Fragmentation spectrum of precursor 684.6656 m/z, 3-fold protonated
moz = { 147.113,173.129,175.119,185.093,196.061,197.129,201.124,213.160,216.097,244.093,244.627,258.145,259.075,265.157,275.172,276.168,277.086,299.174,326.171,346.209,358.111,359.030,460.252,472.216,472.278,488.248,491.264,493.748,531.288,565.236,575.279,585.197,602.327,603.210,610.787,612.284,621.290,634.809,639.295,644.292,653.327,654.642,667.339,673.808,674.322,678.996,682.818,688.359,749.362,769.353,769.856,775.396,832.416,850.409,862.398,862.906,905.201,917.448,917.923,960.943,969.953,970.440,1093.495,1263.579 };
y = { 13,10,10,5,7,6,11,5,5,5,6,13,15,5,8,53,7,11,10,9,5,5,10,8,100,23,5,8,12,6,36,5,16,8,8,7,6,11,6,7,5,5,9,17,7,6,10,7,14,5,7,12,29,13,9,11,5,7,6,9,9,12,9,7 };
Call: LSQSVHHGASSEGSLSPDTR
Match confidence: 99%
Modified residues: none; Elemental formula: C83H134N28O33; Calculated mass: 2050.9668 Da; Bond coverage: 13 of 19; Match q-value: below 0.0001; Protein match: Actin-binding protein WASF3 (Wasf3, Q8VHI6); Location: 220-239; Species: Mus musculus
Fragment ions:
a2 173.129
y1 175.119
internal SP 185.093
b2 201.124
internal SQ 216.097
y4++ 244.627
internal GSL 258.145
y2 276.168
y4 488.248
b10-H2O++ 493.748
y5 575.279
b12++ 610.787
b13++ 639.295
b14-H2O++ 673.808
p-NH3+++ 678.996
b14++ 682.818
y6 688.359
y15++ 769.353
y15++ isotope 769.856
y7 775.396
y8 832.416
y17++ 862.398
y17++ isotope 862.906
b9 917.448
y18-NH3++ 917.923
y19-H2O++ 960.943
y19++ 969.953
y13 1263.579

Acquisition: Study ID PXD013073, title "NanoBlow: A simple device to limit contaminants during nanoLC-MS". The biological material was derived from Mus musculus. The sample: material: brain tryptic digest; dose: 100 ng peptide injected. The digest was prepared with trypsin. Instrument: Q Exactive, HCD.